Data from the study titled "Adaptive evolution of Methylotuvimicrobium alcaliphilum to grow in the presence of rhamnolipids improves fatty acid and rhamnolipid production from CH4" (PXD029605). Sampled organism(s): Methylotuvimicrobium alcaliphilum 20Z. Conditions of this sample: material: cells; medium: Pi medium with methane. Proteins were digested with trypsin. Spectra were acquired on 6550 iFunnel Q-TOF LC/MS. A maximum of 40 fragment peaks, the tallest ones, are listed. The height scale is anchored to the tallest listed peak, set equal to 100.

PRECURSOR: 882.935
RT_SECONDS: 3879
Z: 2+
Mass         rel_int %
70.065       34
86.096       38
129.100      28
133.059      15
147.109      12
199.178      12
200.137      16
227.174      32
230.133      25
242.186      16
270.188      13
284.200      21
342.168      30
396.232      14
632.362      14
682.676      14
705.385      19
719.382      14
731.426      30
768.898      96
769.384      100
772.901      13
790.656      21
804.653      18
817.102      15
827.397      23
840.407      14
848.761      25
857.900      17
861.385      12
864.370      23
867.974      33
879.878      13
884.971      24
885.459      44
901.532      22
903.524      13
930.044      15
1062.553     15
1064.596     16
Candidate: IDPEDMYGLVSDVALK, 90%
Modifications: none
Elemental formula: C78H125N17O27S
Monoisotopic mass: 1763.8652 Da
Explained intensity: 17%
Bonds covered: 4 of 15
Organism: Methylotuvimicrobium alcaliphilum
Measured neutral mass: 1763.855 Da
Annotated peaks:
ion	m/z
y6	632.36
y7	731.43
y9	901.53
y10	1064.60
y2-H2O	242.19
imm. P	70.07
imm. L/I	86.10